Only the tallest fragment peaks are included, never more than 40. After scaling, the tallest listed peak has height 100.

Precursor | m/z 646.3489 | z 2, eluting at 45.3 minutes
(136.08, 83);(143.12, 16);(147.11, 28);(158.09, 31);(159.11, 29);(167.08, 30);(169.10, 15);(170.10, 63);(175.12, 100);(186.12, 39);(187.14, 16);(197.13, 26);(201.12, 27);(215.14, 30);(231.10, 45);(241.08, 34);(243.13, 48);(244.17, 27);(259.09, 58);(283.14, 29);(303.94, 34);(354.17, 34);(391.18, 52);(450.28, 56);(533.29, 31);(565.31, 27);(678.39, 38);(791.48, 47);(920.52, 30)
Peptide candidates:
- EELELLDKFR (99%)
Chemical formula: C58H94N14O19
Monoisotopic mass: 1290.6820 Da
Mass error: +1.0 ppm
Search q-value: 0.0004
Protein's organism: Equus caballus
Observed mass: 1290.683 Da
Fragment matches:
(136.08, 83) (n/a);(143.12, 16) (n/a);(147.11, 28) (n/a);(158.09, 31) (y(1)-NH3);(159.11, 29) (n/a);(167.08, 30) (n/a);(169.10, 15) (n/a);(170.10, 63) (n/a);(175.12, 100) (y(1));(186.12, 39) (n/a);(187.14, 16) (n/a);(197.13, 26) (n/a);(201.12, 27) (n/a);(215.14, 30) (int EL-CO);(231.10, 45) (a(2));(241.08, 34) (b(2)-H2O);(243.13, 48) (int EL);(244.17, 27) (n/a);(259.09, 58) (b(2));(283.14, 29) (n/a);(303.94, 34) (n/a);(354.17, 34) (b(3)-H2O);(391.18, 52) (n/a);(450.28, 56) (y(3));(533.29, 31) (n/a);(565.31, 27) (y(4));(678.39, 38) (y(5));(791.48, 47) (y(6));(920.52, 30) (y(7))

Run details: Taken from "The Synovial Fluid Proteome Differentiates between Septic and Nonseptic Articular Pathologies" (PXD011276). Source organism: Equus caballus. The peptides result from digestion with trypsin. The instrument was Q Exactive.